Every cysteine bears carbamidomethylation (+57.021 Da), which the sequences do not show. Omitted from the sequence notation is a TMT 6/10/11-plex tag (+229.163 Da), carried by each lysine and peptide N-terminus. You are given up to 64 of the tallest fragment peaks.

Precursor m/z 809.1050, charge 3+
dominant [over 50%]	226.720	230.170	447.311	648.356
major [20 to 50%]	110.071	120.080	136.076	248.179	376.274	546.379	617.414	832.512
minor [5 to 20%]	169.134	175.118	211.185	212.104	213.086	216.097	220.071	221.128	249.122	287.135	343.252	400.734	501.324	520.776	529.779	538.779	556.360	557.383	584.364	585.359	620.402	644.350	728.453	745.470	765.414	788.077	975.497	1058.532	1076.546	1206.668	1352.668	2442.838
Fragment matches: 120.080 imm(F); 216.097 int(SQ); 221.128 int(TF-CO); 230.170 cleaved tag; 249.122 int(TF); 287.135 int(SQA); 343.252 b1; 376.274 y1; 447.311 y2; 501.324 b3; 546.379 y3; 584.364 b4-CH4SO; 617.414 y4; 648.356 b4; 728.453 y5-NH3; 745.470 y5; 832.512 y6; 975.497 b7; 1058.532 b8-H2O; 1076.546 b8
Possible sequences:
1. LTGM(ox)PTETFEQISQAVAK: confident
Mods: oxidation on M4
Bond coverage: 11 of 17
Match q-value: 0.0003

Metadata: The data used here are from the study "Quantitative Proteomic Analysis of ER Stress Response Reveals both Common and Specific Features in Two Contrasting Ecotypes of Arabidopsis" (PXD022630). Sample species: Arabidopsis thaliana. The protease used was trypsin. Note that the data were acquired on Q Exactive with HCD fragmentation.